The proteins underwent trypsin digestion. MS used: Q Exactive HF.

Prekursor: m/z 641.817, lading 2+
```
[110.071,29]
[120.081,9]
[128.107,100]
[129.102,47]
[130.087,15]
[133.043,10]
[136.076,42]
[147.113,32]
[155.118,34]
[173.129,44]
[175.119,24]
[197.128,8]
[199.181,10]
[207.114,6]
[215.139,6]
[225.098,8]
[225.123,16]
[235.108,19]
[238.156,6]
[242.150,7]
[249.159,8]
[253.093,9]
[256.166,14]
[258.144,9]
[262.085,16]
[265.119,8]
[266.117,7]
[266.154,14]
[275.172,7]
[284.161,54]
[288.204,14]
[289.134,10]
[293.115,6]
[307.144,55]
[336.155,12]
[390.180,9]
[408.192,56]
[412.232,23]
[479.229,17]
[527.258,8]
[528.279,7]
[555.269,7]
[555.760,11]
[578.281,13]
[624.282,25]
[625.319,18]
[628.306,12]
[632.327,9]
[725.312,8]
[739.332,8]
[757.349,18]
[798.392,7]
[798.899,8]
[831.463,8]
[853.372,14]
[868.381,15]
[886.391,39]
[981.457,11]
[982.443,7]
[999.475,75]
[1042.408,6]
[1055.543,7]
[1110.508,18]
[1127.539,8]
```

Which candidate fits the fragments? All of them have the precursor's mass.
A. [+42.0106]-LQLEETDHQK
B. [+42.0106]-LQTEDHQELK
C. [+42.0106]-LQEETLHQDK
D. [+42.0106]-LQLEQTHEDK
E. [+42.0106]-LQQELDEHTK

A fits best. Matched ions (b and y): 10 for A, 4 for B, 5 for C, 6 for D and 4 for E.

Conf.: fairly confident
Explained peaks:
110.07	imm(H)
128.11	a1+
129.10	y1-H2O+
130.09	y1-NH3+
147.11	y1+
225.10	int(DH-CO)
242.15	int(QL)
253.09	int(DH)
256.17	a2+
258.14	y2-NH3+
266.15	b2-H2O+
275.17	y2+
284.16	b2+
412.23	y3+
527.26	y4+
555.27	y9-H2O++
555.76	y9-NH3++
628.31	y5+
739.33	y6-H2O+
757.35	y6+
868.38	y7-H2O+
886.39	y7+
981.46	y8-H2O+
982.44	y8-NH3+
999.48	y8+
1110.51	y9-NH3+
1127.54	y9+